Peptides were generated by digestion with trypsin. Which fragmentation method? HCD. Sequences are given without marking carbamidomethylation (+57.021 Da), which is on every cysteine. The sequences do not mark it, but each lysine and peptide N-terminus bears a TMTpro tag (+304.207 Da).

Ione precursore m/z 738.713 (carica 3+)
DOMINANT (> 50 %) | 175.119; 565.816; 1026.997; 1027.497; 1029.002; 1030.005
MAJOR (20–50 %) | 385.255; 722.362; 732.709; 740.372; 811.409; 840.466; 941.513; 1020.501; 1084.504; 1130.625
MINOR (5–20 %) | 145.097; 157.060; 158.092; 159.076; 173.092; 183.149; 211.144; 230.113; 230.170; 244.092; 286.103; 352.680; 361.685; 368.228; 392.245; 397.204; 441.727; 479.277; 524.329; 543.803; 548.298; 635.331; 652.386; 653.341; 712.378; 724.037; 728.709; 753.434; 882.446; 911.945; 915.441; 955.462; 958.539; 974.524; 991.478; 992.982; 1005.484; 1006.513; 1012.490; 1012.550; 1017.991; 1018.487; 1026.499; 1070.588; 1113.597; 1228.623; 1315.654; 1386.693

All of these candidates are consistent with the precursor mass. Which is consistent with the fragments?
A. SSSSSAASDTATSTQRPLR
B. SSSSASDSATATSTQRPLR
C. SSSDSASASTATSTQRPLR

Option A: SSSSSAASDTATSTQRPLR. Matching b and y ions: 15 for A, 13 for B and 11 for C.

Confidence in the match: almost certain, 99%
Ion assignments: 145.097 = int TA-CO; 158.092 = y1-NH3; 159.076 = int SA; 173.092 = int TA; 175.119 = y1; 183.149 = int PL-CO; 211.144 = int PL; 230.113 = int TQ; 368.228 = y3-NH3; 385.255 = y3; 392.245 = b1; 479.277 = b2; 524.329 = y4-NH3; 548.298 = b3-H2O; 565.816 = y10++; 635.331 = b4-H2O; 652.386 = y5-NH3; 653.341 = b4; 712.378 = a5; 722.362 = b5-H2O; 732.709 = precursor-H2O+++; 740.372 = b5; 753.434 = y6-NH3; 811.409 = b6; 840.466 = y7-NH3; 882.446 = b7; 911.945 = y18++; 915.441 = b16++; 941.513 = y8-NH3; 955.462 = b17-NH3++; 958.539 = y8; 1012.550 = y9-NH3; 1020.501 = b18++; 1084.504 = b9; 1113.597 = y10-NH3; 1130.625 = y10; 1228.623 = y11-NH3; 1315.654 = y12-NH3; 1386.693 = y13-NH3